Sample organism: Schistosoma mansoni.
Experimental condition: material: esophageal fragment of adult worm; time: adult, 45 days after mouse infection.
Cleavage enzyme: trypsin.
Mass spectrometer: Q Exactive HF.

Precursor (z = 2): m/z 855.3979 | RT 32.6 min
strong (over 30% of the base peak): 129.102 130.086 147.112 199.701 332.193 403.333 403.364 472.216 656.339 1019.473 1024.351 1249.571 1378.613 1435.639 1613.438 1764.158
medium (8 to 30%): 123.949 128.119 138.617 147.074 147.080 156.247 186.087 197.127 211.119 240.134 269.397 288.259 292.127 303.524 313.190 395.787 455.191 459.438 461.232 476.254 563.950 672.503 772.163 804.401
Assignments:
y1: 147.112
y3: 332.193
y4: 461.232
b4: 472.216
b6: 656.339
b9: 1019.473
b11: 1249.571
b12: 1378.613
b13: 1435.639
y1-H2O: 129.102
y1-NH3: 130.086
b2-NH3: 211.119
b4-NH3: 455.191
int GQ: 186.087
Best match: AREDIAFSETEEGQK
Estimated probability: 0.99
Alternatives: none
PTMs: none | Monoisotopic mass: 1708.7904 Da | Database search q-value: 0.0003 | Protein: guanylate kinase (A0A5K4F2K4) | Location: 154-168 | Species: Schistosoma mansoni | Precursor neutral mass: 1708.781 Da | Residues whose order the peaks leave open: A1-D4, I5-A6, F7-E9, T10-E11